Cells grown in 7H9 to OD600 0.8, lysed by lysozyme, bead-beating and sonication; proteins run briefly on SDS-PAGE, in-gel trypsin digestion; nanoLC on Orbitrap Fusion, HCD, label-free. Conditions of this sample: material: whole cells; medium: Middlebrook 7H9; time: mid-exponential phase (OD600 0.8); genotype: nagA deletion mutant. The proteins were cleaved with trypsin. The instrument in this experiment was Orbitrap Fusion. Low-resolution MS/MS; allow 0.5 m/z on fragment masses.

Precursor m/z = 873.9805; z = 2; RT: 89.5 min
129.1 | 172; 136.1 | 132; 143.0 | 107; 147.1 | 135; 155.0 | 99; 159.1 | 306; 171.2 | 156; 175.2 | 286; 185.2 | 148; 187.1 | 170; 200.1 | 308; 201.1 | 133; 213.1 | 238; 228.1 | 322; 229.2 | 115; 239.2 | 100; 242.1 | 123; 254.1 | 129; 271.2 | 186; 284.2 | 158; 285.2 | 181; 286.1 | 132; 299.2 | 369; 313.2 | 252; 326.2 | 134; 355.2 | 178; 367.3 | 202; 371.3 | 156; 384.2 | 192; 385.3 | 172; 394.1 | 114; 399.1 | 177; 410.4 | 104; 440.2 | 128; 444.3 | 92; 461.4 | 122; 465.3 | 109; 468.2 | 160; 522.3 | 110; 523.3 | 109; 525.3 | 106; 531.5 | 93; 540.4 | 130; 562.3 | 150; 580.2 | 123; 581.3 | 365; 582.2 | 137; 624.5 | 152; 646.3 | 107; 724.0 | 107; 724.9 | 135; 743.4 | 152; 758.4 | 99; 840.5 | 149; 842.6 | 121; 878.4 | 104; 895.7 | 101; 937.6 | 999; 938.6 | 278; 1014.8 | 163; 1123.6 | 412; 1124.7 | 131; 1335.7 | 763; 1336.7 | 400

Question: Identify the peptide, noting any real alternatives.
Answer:
#1 VAGALPDWPTGTPPVLR	0.99

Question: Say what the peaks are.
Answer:
159.1 immonium W
171.2 b2
175.2 y1
200.1 a3
228.1 b3
271.2 a4 or y2-NH3
299.2 b4
384.2 a5
562.3 y10++
581.3 y5
582.2 y5 isotope
624.5 b7
724.9 y13++
840.5 y8
937.6 y9
938.6 y9 isotope
1123.6 y10
1124.7 y10 isotope
1335.7 y12
1336.7 y12 isotope

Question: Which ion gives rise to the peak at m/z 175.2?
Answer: The identity of the m/z 175.2 peak is y1: the last residue (R), charge 1+.

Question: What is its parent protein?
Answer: isochorismate synthase (entC, I7G5C0), residues 68 to 84 (shared; other genes: 1).

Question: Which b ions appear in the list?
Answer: b2, b3, b4 and b7.